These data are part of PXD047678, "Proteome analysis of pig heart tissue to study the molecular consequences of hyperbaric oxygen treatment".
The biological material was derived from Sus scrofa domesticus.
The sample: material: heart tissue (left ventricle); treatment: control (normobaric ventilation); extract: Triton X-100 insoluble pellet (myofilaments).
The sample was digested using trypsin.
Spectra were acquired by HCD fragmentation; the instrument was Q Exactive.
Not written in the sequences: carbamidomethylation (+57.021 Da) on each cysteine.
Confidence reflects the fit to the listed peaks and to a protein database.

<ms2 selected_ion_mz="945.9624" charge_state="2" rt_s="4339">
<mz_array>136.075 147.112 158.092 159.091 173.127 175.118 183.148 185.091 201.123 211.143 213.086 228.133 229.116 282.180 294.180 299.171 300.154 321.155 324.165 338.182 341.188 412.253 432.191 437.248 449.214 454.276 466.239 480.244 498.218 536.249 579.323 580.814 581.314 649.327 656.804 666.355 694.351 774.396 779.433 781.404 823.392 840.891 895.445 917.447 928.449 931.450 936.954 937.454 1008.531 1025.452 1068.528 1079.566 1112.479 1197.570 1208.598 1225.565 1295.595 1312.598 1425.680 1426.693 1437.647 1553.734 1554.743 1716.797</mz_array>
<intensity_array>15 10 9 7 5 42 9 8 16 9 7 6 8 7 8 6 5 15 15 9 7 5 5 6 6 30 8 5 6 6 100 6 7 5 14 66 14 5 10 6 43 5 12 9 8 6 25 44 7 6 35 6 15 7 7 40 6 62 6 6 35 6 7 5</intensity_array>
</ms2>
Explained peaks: 175.12 y1 | 338.18 y2 | 466.24 y3 | 579.32 y4 | 694.35 y5 | 823.39 y6 | 1025.45 y8 | 1112.48 y9 | 1225.57 y10 | 1437.65 y12 | 840.89 y14 2+ | 211.14 b2 | 454.28 b4 | 666.36 b6 | 779.43 b7 | 1068.53 b10 | 1197.57 b11 | 1312.60 b12 | 656.80 b12 2+ | 1425.68 b13 | 1553.73 b14 | 1716.80 b15 | 158.09 y1-NH3 | 321.16 y2-NH3 | 449.21 y3-NH3 | 437.25 b4-NH3 | 649.33 b6-NH3 | 183.15 a2 | 936.95 precursor-H2O 2+ | 937.45 precursor-NH3 2+ | 173.13 internal IS-CO | 185.09 internal PS | 201.12 internal IS | 213.09 internal PD | 229.12 internal DI | 136.08 imm(Y) | 1426.69 b13 isotope | 1554.74 b14 isotope
Likeliest peptide: IPSRPDISSDEDIQYR
Confidence in the match: 99%
Lower-ranked matches: none found
PTMs: none
Chemical formula: C80H127N23O30
Theoretical neutral mass: 1889.9119 Da
Precursor error: -0.9 ppm
Explained intensity: 80%
Neutral mass: 1889.910 Da
Residues the ladder does not order: I1-P2, S3-R4, P5-D6, S9-D10